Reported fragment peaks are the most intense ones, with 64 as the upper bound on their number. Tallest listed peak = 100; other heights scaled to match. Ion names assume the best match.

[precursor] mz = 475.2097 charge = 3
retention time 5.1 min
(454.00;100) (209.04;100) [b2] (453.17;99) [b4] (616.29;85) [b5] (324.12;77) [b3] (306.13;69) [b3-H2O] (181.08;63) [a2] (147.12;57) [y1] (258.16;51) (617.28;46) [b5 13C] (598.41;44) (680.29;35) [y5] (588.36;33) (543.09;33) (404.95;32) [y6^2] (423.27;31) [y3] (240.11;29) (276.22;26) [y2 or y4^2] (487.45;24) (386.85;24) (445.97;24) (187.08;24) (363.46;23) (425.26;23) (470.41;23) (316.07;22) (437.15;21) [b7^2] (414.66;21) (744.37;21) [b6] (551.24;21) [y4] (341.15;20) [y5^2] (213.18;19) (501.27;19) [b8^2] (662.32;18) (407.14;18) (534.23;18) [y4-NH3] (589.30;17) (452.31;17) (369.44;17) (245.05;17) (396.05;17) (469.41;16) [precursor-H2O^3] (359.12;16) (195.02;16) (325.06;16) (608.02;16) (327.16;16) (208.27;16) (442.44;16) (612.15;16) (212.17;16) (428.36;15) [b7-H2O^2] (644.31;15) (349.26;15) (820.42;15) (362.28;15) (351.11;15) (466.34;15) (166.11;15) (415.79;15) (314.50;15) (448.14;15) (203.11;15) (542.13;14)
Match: HADQ[+0.9840]YKEQM[+15.9949]EK
Posterior probability: 98%
Alternatives: -
Mods: deamidation on Q4 and oxidation on M9
Formula: C59H90N16O23S
Cleavages seen: 8 of 10
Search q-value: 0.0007
Organism: Homo sapiens
Order not shown by the fragments: H1-A2, M9-E10

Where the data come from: Source species: Homo sapiens. Experimental condition: strain: iPSC-derived neural progenitor line GM8330-8; material: nuclear fraction; treatment: CHD8 immunoprecipitation (antibody NB100-60418, C-terminal); extract: co-immunoprecipitate, in-gel trypsin digest. Proteins were digested with trypsin. Fragmentation was carried out by HCD, with Orbitrap Fusion as the instrument. Fragments were measured at unit resolution, so match them within 0.5 m/z.